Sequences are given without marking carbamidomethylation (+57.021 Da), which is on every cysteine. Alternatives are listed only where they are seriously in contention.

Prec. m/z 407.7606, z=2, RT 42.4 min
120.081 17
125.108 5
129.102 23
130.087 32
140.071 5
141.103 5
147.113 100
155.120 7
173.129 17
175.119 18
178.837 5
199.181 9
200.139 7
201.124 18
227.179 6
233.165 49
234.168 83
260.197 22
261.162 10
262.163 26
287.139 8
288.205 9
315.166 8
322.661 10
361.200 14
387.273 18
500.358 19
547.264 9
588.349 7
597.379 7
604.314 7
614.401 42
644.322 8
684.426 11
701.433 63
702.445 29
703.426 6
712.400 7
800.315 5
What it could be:
  LSNLVLR [0.99]
Modified residues: none; Elemental formula: C36H67N11O10; Mass error: -0.7 ppm; Intensity explained: 29%; Bond coverage: 6 of 6; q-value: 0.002; Protein's organism: Aspergillus oryzae; Measured neutral mass: 813.507 Da; Residues whose order the peaks leave open: none
Annotation:
120.081 17 ?
125.108 5 ?
129.102 23 ?
130.087 32 ?
140.071 5 ?
141.103 5 ?
147.113 100 ?
155.120 7 ?
173.129 17 a2
175.119 18 y1
178.837 5 ?
199.181 9 ?
200.139 7 ?
201.124 18 b2
227.179 6 ?
233.165 49 ?
234.168 83 ?
260.197 22 ?
261.162 10 ?
262.163 26 ?
287.139 8 ?
288.205 9 y2
315.166 8 b3
322.661 10 ?
361.200 14 ?
387.273 18 y3
500.358 19 y4
547.264 9 ?
588.349 7 ?
597.379 7 y5-NH3
604.314 7 ?
614.401 42 y5
644.322 8 ?
684.426 11 ?
701.433 63 y6
702.445 29 ?
703.426 6 ?
712.400 7 ?
800.315 5 ?

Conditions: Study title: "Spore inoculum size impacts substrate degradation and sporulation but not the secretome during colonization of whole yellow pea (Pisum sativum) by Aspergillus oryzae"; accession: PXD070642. Species in the dataset: Lathyrus oleraceus and Aspergillus oryzae RIB40. Experimental condition: material: aqueous extract of colonized pea; time: 7 days; medium: whole yellow pea (solid-state fermentation). Peptides were produced with trypsin as the protease. Spectra were acquired on Orbitrap Exploris 480.